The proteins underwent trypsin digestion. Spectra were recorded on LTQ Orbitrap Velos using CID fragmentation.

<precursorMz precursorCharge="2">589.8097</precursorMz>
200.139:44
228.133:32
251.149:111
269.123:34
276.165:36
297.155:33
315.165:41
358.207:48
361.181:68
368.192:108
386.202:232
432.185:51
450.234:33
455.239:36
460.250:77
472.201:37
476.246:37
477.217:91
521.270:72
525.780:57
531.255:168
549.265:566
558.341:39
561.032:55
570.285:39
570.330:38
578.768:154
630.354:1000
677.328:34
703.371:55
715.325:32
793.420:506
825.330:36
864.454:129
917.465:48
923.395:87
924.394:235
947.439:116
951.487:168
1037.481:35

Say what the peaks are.
y2 +TR: 276.165
y6: 630.354
y7 +Y: 793.420
y8 +A: 864.454
y9 +S: 951.487
y9++: 476.246
y10++ +V: 525.780
b3 +AGV: 228.133
b4 +S: 315.165
b5 +A: 386.202
b6 +Y: 549.265
y3-NH3: 358.207
b4-H2O: 297.155
b5-H2O: 368.192
b6-H2O: 531.255
a3: 200.139
a6: 521.270

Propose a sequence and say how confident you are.
AGVSAYPSAVTR
Probability: 0.99